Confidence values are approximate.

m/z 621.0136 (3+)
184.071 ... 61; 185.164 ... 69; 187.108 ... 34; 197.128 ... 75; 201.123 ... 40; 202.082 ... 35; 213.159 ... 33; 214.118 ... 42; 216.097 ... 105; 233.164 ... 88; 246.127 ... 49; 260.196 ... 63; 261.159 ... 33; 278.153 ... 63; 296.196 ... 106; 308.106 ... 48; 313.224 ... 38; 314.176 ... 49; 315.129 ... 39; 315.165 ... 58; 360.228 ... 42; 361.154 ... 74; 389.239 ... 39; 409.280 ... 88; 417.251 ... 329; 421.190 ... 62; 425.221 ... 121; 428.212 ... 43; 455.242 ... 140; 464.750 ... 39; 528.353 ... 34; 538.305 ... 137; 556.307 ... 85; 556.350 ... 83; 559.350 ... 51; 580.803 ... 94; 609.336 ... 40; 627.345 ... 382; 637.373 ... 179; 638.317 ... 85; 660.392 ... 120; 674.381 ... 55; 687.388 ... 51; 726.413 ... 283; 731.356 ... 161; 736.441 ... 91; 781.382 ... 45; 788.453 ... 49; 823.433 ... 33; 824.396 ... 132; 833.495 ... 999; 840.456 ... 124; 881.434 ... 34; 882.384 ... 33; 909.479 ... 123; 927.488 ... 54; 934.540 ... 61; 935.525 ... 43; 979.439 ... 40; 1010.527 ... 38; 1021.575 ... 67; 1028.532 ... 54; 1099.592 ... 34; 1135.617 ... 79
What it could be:
* KAIDQAVNSTPVVLFMK	0.99
Mods: none; Molecular formula: C84H141N21O24S; Error: +0.6 ppm; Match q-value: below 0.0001; Source protein: Monothiol glutaredoxin-5, mitochondrial (CTHT_0061790, G0SFE8); Residues: 49-65; Precursor neutral mass: 1860.019 Da; Order not shown by the fragments: K1-I3, D4-Q5, M16-K17
Fragment assignments: internal NS-H2O 184.07, internal VL-CO 185.16, internal PV 197.13, internal NS 202.08, internal VL 213.16, internal VN 214.12, internal LF-CO 233.16, internal LF 261.16, y2 278.15, b3-NH3 296.20, b3 313.22, b6 2+ 314.18, internal DQA 315.13, internal VLF 360.23, internal PVVL 409.28, y7 2+ 417.25, y3 425.22, internal AIDQ 428.21, b9-H2O 2+ 455.24, y4 538.31, b5 556.31, internal PVVLF 556.35, b6-H2O 609.34, b6 627.35, y5 637.37, internal PVVLFM 687.39, b7 726.41, y6 736.44, b8-NH3 823.43, y7 833.50, b8 840.46, b9-H2O 909.48, b9 927.49, y8 934.54, b10-H2O 1010.53, y9 1021.58, b10 1028.53, y10 1135.62

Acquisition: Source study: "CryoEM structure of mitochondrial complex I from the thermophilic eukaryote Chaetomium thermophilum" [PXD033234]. Sample: Thermochaetoides thermophila. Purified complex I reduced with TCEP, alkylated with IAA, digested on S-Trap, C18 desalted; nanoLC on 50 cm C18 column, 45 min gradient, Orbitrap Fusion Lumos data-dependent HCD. Digestion enzyme: trypsin. The instrument in this experiment was Orbitrap Fusion Lumos; ions were fragmented by HCD.